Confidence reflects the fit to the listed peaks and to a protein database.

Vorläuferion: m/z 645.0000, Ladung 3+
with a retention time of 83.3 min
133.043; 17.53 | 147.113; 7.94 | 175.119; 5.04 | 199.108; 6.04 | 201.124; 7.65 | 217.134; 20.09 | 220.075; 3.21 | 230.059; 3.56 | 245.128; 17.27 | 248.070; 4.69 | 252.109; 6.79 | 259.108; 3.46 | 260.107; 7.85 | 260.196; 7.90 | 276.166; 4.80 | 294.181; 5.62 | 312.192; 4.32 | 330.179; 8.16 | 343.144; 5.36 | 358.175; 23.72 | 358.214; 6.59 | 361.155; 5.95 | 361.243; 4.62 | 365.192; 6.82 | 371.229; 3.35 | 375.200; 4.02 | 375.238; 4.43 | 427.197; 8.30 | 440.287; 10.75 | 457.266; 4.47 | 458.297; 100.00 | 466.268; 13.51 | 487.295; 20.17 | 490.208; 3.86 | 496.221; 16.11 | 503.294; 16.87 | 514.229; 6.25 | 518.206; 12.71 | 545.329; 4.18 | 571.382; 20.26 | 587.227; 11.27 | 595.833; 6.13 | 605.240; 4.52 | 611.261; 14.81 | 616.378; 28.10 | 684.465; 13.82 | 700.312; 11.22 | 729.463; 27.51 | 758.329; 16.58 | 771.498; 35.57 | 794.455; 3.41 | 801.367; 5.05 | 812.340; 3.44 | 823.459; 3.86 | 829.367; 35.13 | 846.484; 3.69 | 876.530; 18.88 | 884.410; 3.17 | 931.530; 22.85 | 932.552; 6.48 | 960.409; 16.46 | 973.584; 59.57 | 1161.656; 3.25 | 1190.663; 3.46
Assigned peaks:
y1 +R	175.119
y2 +T	276.166
y3 +V	375.238
y4 +Q	503.294
y5 +I	616.378
y6 +L	729.463
y7 +F	876.530
y8 +P	973.584
y8++	487.295
b2 +HN	252.109
b3 +I	365.192
b5 +MD	611.261
b6 +F	758.329
b7 +A	829.367
b8 +M	960.409
b7-NH3	812.340
a7	801.367
internal-PFL	358.214
Assignment: HNIMDFAMPFLIQVTR
Certainty: 99%
Other possibilities: -
Molecular formula: C88H137N23O22S2; Precursor error: +1.6 ppm; Protein match: Clathrin heavy chain (PSYICH_LOCUS11920, A0A9P0GDL2); Position in protein: 1596-1611

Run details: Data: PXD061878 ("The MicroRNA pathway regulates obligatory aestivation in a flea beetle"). Taxon: Psylliodes chrysocephalus. Experimental condition: material: whole body, adult females (pool of 4). enzyme=trypsin. Mass spectrometer: Q Exactive. Fragmentation method: HCD.